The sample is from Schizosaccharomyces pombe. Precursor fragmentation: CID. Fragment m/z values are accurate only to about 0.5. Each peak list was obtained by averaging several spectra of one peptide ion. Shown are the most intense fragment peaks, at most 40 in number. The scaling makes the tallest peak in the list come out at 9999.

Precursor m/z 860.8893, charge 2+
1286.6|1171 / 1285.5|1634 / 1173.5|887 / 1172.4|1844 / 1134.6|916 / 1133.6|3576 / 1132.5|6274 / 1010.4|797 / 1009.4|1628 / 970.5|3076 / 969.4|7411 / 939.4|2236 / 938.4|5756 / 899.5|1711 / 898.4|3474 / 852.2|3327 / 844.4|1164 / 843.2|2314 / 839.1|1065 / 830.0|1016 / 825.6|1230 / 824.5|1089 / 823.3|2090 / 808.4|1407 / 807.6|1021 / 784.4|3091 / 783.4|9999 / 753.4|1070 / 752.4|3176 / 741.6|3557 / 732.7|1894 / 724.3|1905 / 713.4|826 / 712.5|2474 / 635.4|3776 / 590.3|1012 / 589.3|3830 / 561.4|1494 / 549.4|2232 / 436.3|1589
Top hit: Q(-17.03)QPDHYADAYIFNR (confidence 99%)
Calculated monoisotopic mass: 1719.7641 Da
Explained intensity: 85%
Bond coverage: 9 of 13
Marked peaks:
1286.6|1171 b11 iso1 / 1285.5|1634 b11 / 1173.5|887 b10 iso1 / 1172.4|1844 b10 / 1134.6|916 n/a / 1133.6|3576 y9 iso1 / 1132.5|6274 y9 / 1010.4|797 b9 iso1 / 1009.4|1628 b9 / 970.5|3076 y8 iso1 / 969.4|7411 y8 / 939.4|2236 b8 iso1 / 938.4|5756 b8 / 899.5|1711 y7 iso1 / 898.4|3474 y7 / 852.2|3327 p-H2O++ / 844.4|1164 n/a / 843.2|2314 n/a / 839.1|1065 n/a / 830.0|1016 n/a / 825.6|1230 n/a / 824.5|1089 n/a / 823.3|2090 b7 / 808.4|1407 n/a / 807.6|1021 n/a / 784.4|3091 y6 iso1 / 783.4|9999 y6 / 753.4|1070 b6 iso1 / 752.4|3176 b6 / 741.6|3557 y12++ / 732.7|1894 n/a / 724.3|1905 a6 / 713.4|826 y5 iso1 / 712.5|2474 y5 / 635.4|3776 y10++ / 590.3|1012 b5 iso1 / 589.3|3830 b5 / 561.4|1494 n/a / 549.4|2232 y4 / 436.3|1589 y3